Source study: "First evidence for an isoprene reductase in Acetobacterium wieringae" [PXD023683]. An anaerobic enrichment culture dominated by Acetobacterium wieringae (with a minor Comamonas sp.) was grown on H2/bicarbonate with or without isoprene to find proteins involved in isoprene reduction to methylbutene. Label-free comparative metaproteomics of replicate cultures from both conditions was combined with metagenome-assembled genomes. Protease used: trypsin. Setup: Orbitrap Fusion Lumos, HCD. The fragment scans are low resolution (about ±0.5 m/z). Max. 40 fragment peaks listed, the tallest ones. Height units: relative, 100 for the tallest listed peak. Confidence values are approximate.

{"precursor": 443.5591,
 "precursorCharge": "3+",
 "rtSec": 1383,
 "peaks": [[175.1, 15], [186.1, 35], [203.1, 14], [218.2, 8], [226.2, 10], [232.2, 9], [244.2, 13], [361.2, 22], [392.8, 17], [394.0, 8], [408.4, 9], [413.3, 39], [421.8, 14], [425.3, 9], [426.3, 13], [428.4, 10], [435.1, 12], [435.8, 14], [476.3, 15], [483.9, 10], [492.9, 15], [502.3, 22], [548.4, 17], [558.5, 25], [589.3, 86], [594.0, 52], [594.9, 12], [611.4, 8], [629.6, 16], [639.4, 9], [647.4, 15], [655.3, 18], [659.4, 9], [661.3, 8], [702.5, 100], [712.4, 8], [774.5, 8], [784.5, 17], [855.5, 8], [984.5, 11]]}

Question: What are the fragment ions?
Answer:
- 186.1: a3
- 218.2: y2
- 392.8: y7^2
- 428.4: y8^2
- 548.4: y5
- 558.5: y10^2
- 594.0: y11^2
- 629.6: y12^2
- 647.4: y6
- 784.5: y7
- 855.5: y8
- 984.5: y9

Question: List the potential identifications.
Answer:
#1 AAAMEAHVTTQAK: 0.99